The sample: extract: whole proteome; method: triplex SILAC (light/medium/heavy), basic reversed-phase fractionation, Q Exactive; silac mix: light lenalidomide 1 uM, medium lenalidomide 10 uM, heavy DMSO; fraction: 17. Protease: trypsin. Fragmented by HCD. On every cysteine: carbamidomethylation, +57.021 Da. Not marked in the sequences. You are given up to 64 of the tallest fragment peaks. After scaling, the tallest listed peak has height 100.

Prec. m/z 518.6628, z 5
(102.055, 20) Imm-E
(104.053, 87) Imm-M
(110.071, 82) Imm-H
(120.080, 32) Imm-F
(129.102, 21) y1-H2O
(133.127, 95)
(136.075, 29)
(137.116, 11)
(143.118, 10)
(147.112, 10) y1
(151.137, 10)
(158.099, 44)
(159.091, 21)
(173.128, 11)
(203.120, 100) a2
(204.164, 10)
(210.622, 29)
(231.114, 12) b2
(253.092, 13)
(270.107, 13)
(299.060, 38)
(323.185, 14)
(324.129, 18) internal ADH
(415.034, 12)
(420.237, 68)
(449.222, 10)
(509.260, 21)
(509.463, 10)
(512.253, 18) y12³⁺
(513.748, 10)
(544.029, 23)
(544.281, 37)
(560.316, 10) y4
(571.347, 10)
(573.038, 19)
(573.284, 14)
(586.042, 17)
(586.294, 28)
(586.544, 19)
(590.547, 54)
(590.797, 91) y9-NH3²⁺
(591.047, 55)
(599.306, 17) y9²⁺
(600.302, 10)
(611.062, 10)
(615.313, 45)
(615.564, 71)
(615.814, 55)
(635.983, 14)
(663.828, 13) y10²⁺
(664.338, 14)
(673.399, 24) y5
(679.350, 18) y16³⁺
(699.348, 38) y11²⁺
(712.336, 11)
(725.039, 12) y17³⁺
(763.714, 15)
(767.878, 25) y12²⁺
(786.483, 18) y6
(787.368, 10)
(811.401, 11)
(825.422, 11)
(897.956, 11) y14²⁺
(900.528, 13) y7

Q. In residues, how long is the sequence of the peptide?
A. 21 amino acid residues.

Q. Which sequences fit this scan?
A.
1. MVADHLQFLHAECHNIIRQEK: 99%

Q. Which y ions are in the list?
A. y1, y4, y5, y6, y7, y9, y10, y11, y12, y14, y16 and y17.

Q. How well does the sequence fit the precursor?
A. The m/z should be 518.6621 in theory, so the error is +1.4 ppm.

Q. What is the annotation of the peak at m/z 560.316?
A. The ion y4 accounts for m/z 560.316: the last 4 residues (RQEK), charge 1+.

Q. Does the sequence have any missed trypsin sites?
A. The chain stayed uncut after R18, which makes 1.